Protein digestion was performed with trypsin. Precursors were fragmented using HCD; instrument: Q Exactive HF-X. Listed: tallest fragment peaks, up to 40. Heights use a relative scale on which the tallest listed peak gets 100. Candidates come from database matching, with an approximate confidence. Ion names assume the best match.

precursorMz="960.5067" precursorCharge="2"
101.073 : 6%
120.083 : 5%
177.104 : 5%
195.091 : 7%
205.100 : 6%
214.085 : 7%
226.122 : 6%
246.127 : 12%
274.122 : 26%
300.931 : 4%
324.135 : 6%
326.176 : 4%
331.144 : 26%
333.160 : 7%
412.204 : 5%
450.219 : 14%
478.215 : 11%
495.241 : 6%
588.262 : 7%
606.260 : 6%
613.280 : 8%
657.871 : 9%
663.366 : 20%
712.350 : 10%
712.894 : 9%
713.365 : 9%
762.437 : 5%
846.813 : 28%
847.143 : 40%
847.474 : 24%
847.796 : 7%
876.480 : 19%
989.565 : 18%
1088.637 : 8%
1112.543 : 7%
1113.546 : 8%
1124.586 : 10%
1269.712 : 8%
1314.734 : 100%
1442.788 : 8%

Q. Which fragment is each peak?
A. y(7) at 663.366; y(8) +V at 762.437; y(9) +N at 876.480; y(10) +I at 989.565; y(11) +V at 1088.637; y(13) +PE at 1314.734; y(13)^2+ at 657.871; y(14) +Q at 1442.788; b(2) +SW at 274.122; b(3) +G at 331.144; b(4) +F at 478.215; y(14)-H2O^2+ at 712.894; b(5)-H2O at 588.262; a(2) at 246.127; a(4) at 450.219; int(GF-CO) at 177.104; int(GF) at 205.100; int(QP) at 226.122; int(PEV) at 326.176; int(GFQ) at 333.160; imm. Q at 101.073; imm. F at 120.083

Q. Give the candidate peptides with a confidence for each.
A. SWGFQPEVINVGGGFGIR
Confidence: 99%

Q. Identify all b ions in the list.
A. b2, b3 and b4.

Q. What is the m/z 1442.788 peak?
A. That's y(14) at m/z 1442.788, in other words the last 14 residues (QPEVINVGGGFGIR), charge 1+.

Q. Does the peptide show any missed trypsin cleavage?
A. No site was missed.